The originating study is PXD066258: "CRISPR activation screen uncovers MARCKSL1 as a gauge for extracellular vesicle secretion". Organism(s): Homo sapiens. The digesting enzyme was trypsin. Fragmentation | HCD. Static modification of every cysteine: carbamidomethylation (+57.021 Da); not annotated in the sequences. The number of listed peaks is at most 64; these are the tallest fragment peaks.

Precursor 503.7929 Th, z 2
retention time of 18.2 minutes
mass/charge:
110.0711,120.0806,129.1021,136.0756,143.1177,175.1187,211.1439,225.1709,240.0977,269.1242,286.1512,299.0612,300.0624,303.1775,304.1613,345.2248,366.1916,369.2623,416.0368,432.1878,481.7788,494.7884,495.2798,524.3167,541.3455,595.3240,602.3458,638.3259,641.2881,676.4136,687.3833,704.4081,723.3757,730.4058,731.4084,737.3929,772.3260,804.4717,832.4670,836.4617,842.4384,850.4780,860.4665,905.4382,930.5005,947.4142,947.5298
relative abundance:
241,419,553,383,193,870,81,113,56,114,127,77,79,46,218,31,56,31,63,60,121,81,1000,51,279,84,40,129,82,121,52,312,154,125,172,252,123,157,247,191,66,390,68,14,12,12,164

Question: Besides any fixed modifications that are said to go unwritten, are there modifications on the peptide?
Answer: No, there is none to report.

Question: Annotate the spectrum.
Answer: y1 +R at 175.1187; y2 +Q at 303.1775; y5 +TAY at 638.3259; y6 +V at 737.3929; y7 +L at 850.4780; b3 +RLV at 369.2623; b5 +TA at 541.3455; b6 +Y at 704.4081; b7 +Q at 832.4670; y2-NH3 at 286.1512; b5-NH3 at 524.3167; b6-NH3 at 687.3833; a6 at 676.4136; a7 at 804.4717; precursor-H2O^2 at 494.7884; precursor-NH3^2 at 495.2798; Imm-Y at 136.0756

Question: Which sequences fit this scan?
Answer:
#1 RLVTAYQR | 0.99

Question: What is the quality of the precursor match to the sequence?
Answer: Theoretical m/z 503.7933; mass error -0.7 ppm.

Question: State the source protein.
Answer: Chromodomain-helicase-DNA-binding protein 8 (CHD8, Q9HCK8), residues 1751 to 1758.